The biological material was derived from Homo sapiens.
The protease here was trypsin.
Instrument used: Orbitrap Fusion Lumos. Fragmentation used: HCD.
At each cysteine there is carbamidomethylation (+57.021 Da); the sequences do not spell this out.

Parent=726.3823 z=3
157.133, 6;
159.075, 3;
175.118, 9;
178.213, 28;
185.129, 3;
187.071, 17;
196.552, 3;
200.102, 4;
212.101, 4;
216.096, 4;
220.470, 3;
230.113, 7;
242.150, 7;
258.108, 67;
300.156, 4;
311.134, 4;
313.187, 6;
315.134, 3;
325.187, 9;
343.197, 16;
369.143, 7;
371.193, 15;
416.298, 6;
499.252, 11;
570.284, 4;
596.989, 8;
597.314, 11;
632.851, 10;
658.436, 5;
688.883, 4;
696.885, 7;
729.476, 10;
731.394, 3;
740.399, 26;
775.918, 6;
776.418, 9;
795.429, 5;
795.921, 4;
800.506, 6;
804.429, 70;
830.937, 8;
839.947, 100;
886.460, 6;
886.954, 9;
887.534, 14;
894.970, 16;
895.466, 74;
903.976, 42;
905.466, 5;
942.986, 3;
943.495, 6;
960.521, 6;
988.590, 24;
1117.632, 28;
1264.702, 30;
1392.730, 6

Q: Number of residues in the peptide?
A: The peptide has 20 residues.

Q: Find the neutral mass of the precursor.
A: Take the m/z, subtract 1.00728, multiply what remains by 3, and you get 2176.125 Da.

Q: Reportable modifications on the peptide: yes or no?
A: Affirmative: a diglycine remnant of ubiquitin on K17.

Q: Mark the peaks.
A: y1 at 175.118 | y3 at 416.298 | y4 at 658.436 | y5 at 729.476 | y6 at 800.506 | y7 at 887.534 | y8 at 988.590 | y9 at 1117.632 | y10 at 1264.702 | y10^2+ at 632.851 | y11^2+ at 696.885 | y12^2+ at 740.399 | y13^2+ at 775.918 | y14^2+ at 804.429 | y15^2+ at 839.947 | y16^2+ at 903.976 | y17^2+ at 960.521 | b2 at 187.071 | b3 at 258.108 | b4 at 371.193 | b5 at 499.252 | b6 at 570.284 | y12-H2O^2+ at 731.394 | y14-H2O^2+ at 795.429 | y14-NH3^2+ at 795.921 | y15-H2O^2+ at 830.937 | y16-H2O^2+ at 894.970 | y16-NH3^2+ at 895.466 | a2 at 159.075 | a3 at 230.113 | a4 at 343.197 | AL-CO internal at 157.133 | AL internal at 185.129 | QA internal at 200.102 | SQ internal at 216.096 | LQ internal at 242.150 | DAL internal at 300.156 | ALQ internal at 313.187 | y13^2+ M+1 at 776.418

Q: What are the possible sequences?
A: ADALQAGASQFETSAAK(gg)LKR - 95%

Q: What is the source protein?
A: Vesicle-associated membrane protein 2 (VAMP2, P63027), residues 67 to 86 (not unique: other genes encoding it, 1).

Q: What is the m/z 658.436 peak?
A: The identity of the m/z 658.436 peak is y4: the last 4 residues (KLKR), charge 1+.

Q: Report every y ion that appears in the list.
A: y1, y3, y4, y5, y6, y7, y8, y9, y10, y11, y12, y13, y14, y15, y16 and y17.